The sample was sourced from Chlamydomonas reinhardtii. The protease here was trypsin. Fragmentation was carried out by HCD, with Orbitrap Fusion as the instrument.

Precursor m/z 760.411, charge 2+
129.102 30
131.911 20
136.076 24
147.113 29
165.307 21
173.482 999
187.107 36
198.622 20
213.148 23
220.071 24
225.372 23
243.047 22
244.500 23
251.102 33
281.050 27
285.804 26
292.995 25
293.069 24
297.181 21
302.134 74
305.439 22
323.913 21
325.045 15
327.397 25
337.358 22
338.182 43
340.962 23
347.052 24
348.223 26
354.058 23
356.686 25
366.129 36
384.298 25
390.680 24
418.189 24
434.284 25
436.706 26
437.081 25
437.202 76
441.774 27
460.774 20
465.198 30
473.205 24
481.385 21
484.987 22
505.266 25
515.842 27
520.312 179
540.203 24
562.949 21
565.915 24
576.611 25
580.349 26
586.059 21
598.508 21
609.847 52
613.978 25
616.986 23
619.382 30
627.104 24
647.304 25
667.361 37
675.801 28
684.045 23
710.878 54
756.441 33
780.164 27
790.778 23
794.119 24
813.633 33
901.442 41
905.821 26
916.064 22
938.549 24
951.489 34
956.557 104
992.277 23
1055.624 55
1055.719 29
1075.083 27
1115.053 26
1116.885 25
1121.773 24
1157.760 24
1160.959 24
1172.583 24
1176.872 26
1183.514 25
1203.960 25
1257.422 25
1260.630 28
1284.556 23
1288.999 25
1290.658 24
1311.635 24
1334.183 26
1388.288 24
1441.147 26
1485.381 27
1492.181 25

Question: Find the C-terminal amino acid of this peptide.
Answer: Lysine, symbol K.

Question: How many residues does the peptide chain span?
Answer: Number of residues: 13.

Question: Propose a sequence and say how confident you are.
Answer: VSDYVTVHVPYIK
Conf.: firm

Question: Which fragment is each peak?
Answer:
  129.10 y1-H2O
  136.08 immonium Y
  147.11 y1
  187.11 b2
  302.13 b3
  338.18 internal TVH
  366.13 internal SDY
  437.20 a4
  465.20 b4
  520.31 y4
  609.85 y10²⁺
  619.38 y5
  647.30 b6-H2O
  667.36 y11²⁺
  710.88 y12²⁺
  756.44 y6
  901.44 b8
  938.55 y8-H2O
  956.56 y8
  1055.62 y9
  1260.63 b11